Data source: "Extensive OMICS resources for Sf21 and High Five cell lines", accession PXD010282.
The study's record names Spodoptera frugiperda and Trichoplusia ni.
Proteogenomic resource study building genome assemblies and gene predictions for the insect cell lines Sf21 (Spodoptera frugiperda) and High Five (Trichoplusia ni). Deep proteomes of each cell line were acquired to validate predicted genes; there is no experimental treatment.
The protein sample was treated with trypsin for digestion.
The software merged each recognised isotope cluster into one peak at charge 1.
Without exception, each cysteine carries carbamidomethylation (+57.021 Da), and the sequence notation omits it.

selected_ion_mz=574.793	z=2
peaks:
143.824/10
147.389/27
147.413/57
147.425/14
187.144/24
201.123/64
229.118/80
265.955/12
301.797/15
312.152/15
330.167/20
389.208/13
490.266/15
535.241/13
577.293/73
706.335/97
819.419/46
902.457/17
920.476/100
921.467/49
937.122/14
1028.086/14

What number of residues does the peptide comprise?
12 residues.

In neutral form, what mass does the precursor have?
Using (m/z − 1.00728) × 2, the mass is 1147.571 Da.

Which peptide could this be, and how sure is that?
VETLESTGGGAK
ID confidence: 99%

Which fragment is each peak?
389.208 y5 | 490.266 y6 | 577.293 y7 | 706.335 y8 | 819.419 y9 | 920.476 y10 | 229.118 b2 | 330.167 b3 | 902.457 y10-H2O | 312.152 b3-H2O | 201.123 a2

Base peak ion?
That's y10 at m/z 920.476, in other words the last 10 residues (TLESTGGGAK), charge 1+.

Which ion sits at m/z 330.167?
The peak at m/z 330.167 belongs to b3, i.e. the first 3 residues (VET), charge 1+.

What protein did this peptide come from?
Probable elongation factor 1-delta isoform X1 (LOC113496314, A0A7E5VSF0, Trichoplusia ni), residues 105 to 116.

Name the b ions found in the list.
b2 and b3.